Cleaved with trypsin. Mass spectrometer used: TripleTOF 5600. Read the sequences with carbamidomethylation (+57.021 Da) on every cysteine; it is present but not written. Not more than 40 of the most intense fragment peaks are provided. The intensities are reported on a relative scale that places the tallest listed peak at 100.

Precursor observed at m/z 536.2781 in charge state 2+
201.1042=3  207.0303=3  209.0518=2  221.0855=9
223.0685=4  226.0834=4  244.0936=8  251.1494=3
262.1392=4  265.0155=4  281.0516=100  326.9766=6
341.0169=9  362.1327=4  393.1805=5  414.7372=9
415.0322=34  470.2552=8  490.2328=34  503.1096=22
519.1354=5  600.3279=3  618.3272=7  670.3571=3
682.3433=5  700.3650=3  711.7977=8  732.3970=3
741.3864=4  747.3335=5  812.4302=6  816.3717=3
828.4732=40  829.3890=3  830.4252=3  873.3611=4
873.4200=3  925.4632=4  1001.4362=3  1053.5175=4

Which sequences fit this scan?
DQPIKPMDK [very strong]

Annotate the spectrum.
[(226.0834, "b2-H2O"), (244.0936, "b2"), (262.1392, "y2"), (393.1805, "y3"), (414.7372, "y7^2+"), (470.2552, "y8-NH3^2+"), (490.2328, "y4"), (600.3279, "y5-H2O"), (618.3272, "y5"), (828.4732, "y7")]

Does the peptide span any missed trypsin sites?
Zero missed sites.

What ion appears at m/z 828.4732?
m/z 828.4732 is y7: the last 7 residues (PIKPMDK), charge 1+.

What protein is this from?
UDP-glycosyltransferases domain-containing protein (LOC110533254, A0A8C7NVQ7), residues 509 to 517; the same sequence is also encoded elsewhere (other genes: 2).